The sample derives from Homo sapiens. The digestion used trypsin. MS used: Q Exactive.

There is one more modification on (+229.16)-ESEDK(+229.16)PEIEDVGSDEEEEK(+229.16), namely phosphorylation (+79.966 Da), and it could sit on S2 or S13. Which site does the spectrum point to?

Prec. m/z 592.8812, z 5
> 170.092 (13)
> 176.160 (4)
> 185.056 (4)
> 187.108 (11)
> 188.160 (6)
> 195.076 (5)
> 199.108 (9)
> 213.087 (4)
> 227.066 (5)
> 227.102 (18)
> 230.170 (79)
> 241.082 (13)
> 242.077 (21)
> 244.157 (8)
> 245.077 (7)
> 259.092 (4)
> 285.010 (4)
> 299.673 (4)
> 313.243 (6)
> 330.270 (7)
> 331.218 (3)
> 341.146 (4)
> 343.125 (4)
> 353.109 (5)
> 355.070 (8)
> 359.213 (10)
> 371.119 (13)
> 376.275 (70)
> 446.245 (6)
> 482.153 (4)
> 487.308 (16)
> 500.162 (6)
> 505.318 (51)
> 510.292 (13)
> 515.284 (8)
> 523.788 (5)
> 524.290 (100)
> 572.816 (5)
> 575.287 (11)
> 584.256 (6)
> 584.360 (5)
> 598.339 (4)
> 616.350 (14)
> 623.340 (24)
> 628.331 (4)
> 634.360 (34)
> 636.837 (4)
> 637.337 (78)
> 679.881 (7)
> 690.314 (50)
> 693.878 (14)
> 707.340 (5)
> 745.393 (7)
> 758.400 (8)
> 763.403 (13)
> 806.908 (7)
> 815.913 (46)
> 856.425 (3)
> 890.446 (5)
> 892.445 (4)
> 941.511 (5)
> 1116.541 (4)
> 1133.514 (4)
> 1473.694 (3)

The site is S13: (+229.16)-ESEDK(+229.16)PEIEDVGS(+79.97)DEEEEK(+229.16). Ion evidence (b5^2 at 524.290, b7^2 at 637.337 and b4 at 690.314) fits S13, not S2.

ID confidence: 99%
Fragment matches:
376.275  y1
505.318  y2
634.360  y3
763.403  y4
892.445  y5
359.213  b1
446.245  b2
575.287  b3
690.314  b4
524.290  b5^2
572.816  b6^2
637.337  b7^2
693.878  b8^2
758.400  b9^2
815.913  b10^2
487.308  y2-H2O
244.157  y2-H2O^2
616.350  y3-H2O
745.393  y4-H2O
1133.514  y8-H3PO4
515.284  b5-H2O^2
628.331  b7-H2O^2
806.908  b10-H2O^2
331.218  a1
199.108  PE-CO internal
227.066  ED-H2O internal
227.102  PE internal
241.082  EE-H2O internal
245.077  ED internal
259.092  EE internal
584.256  PEIED internal
584.360  K(+229.16)PE internal
230.170  cleaved tag